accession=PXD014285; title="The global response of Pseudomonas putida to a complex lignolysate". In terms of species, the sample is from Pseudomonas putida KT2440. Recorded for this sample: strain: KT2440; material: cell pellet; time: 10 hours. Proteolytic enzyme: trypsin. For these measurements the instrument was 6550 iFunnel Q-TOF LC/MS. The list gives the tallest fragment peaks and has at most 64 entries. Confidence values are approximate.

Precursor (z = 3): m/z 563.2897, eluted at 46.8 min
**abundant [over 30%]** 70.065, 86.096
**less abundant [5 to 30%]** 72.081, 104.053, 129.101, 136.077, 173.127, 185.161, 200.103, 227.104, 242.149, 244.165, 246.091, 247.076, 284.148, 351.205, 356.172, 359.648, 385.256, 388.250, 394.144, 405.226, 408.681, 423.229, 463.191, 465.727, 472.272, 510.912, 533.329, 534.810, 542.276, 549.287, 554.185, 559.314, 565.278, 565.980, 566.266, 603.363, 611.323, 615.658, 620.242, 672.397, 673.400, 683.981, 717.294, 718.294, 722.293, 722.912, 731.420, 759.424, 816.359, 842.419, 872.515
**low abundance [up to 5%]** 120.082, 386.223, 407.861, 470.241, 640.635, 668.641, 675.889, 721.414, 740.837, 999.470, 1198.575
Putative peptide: MDFPEPVISLSVEPK
How sure: near certain, 99%
Competing matches: -
Monoisotopic mass: 1686.8539 Da | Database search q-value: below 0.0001 | Protein match: Elongation factor G 1 (fusA, Q88QN8) | Residues: 418-432 | Neutral mass: 1686.847 Da | Stretches of unproven order: M1-D2, P4-E5, V12-E13, P14-K15
Matched peaks:
  244.165 y(2)+
  472.272 y(4)+
  559.314 y(5)+
  672.397 y(6)+
  759.424 y(7)+
  872.515 y(8)+
  534.810 y(10)++
  721.414 y(13)++
  247.076 b(2)+
  394.144 b(3)+
  620.242 b(5)+
  717.294 b(6)+
  816.359 b(7)+
  542.276 y(5)-NH3+
  1198.575 b(11)-H2O+
  227.104 int. PE
  70.065 imm(P)
  72.081 imm(V)
  86.096 imm(L/I)
  104.053 imm(M)
  120.082 imm(F)